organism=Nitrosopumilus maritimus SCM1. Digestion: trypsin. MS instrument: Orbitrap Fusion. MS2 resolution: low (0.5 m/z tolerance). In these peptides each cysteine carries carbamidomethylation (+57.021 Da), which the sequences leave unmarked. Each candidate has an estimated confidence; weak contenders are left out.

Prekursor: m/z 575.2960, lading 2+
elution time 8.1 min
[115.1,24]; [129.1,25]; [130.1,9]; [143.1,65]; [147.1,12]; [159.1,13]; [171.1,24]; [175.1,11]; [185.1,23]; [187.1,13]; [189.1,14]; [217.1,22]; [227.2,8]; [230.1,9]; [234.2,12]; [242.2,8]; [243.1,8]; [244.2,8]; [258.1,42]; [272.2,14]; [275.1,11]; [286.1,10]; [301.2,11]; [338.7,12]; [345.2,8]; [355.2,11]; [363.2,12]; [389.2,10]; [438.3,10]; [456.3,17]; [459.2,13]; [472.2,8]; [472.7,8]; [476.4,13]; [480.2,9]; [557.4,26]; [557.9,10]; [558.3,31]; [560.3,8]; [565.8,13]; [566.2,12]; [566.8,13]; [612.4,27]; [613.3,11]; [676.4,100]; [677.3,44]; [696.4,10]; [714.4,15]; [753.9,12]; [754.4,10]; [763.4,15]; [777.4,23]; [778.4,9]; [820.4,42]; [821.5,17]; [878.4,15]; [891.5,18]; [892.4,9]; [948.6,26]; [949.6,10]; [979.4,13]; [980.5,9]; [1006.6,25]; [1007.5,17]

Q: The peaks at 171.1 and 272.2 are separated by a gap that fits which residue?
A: They sit 101.1 apart, and that matches threonine (T) (residue mass 101.0).

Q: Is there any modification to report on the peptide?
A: Yes. Reportable: oxidation on M9.

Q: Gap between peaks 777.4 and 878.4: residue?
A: The gap equals 101.0 and corresponds to threonine (T), which has a residue mass of 101.0.

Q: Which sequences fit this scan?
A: {"GITTTPVDM[Oxidation]AK": "99%"}

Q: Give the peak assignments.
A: 676.4 [y6] | 143.1 [a2] | 677.3 [y6 isotope] | 129.1 [y1-H2O] | 171.1 [b2] | 777.4 [y7] | 456.3 [b5-H2O] | 878.4 [y8] | 272.2 [b3] | 979.4 [y9] | 338.7 [y6++] | 566.2 [precursor-H2O++] | 147.1 [y1] | 355.2 [b4-H2O] | 389.2 [y7++] | 778.4 [y7 isotope] | 980.5 [y9 isotope] | 480.2 [y4] | 244.2 [a3] | 345.2 [a4]

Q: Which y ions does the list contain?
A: y1, y4, y6, y7, y8 and y9.

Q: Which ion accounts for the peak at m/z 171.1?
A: Assignment for m/z 171.1: b2, i.e. the first 2 residues (GI), charge 1+.

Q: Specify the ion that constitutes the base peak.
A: m/z 676.4: y6, the last 6 residues (PVDMAK), charge 1+.